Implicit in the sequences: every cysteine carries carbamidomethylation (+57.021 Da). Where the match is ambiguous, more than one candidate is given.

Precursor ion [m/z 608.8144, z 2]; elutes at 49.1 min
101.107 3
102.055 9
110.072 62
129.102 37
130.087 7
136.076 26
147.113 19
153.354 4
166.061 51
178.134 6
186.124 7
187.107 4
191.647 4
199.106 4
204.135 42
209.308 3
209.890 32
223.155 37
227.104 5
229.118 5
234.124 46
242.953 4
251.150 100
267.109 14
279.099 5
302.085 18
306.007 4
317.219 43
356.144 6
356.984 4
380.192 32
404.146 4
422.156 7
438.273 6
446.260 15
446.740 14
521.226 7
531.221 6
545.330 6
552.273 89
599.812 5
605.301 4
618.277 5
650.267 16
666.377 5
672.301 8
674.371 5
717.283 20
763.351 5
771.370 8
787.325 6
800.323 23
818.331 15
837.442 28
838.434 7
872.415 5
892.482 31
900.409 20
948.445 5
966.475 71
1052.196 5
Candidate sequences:
  IHEYEVEIGK | very strong
Protein: Cysteine desulfurase 1, chloroplastic (NFS2, Q93WX6)
Position in protein: 350-359
Organism: Arabidopsis thaliana
Residues the ladder does not order: none
Labelled peaks:
b2 251.150
y9(2+) 552.273
y8 966.475
immonium H 110.072
y3 317.219
y2 204.135
a2 223.155
y1-18 129.102
b3 380.192
y7 837.442
immonium Y 136.076
b7 900.409
y1 147.113
y4 446.260
internal HE 267.109
immonium E 102.055
b6 771.370
b5 672.301
internal EYEV 521.226
y1-17 130.087
y2-18 186.124
internal EYE 422.156
y5 545.330
y6 674.371
a7 872.415
internal EV 229.118
precursor-18(2+) 599.812
internal EYE-18 404.146
y2-17 187.107
immonium K 101.107
Further peaks fit a co-eluting peptide: HYETGETLPEEVYKK [z=3] - y3 438.273, b4 531.221, b6 717.283, b7 818.331, y7 892.482

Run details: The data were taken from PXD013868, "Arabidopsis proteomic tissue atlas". The sample analysed here came from Arabidopsis thaliana. Sample conditions: strain: Columbia-0; genotype: wild type. Protein digestion was performed with trypsin. Instrument: Q Exactive HF, HCD.